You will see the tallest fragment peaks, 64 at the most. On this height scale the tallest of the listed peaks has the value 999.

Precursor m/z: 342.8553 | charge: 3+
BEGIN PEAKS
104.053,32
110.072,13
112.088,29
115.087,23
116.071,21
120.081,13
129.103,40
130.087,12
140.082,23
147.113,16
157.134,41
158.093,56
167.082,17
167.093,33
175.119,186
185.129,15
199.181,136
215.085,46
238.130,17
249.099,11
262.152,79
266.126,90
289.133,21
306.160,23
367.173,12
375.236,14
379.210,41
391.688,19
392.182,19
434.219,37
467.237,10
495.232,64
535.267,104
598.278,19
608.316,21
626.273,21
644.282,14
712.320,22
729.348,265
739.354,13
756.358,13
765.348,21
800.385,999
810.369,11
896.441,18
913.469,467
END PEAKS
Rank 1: IIAH[+57.0215]TQMR - 0.90
Modifications: carbamidomethylation on H4
Calculated monoisotopic mass: 1025.5440 Da
Explained intensity: 85%
Bonds covered: 7 of 7
Residues the ladder does not order: none
Fragment ions: y6 at 800.385, y7 at 913.469, y5 at 729.348, y1 at 175.119, a2 at 199.181, y4 at 535.267, AH[+57.0215] internal at 266.126, AH[+57.0215]TQ internal at 495.232, y1-NH3 at 158.093, IA-CO internal at 157.134, IAH[+57.0215] internal at 379.210, y3 at 434.219, M immonium at 104.053, R-NH3 immonium at 112.088, y2 at 306.160, y5-NH3 at 712.320, y2-NH3 at 289.133, y6-H2O^2+ at 391.688, y6-NH3^2+ at 392.182, y7-NH3 at 896.441, AH[+57.0215]-CO internal at 238.130, IA internal at 185.129, H immonium at 110.072, AH[+57.0215]T internal at 367.173

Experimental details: This one is from Mus musculus. Peptides were generated by digestion with trypsin. Note that the instrument was Q Exactive HF. Peaks come from MaxQuant's processed lists, in which most multiply charged fragments are given as 1+.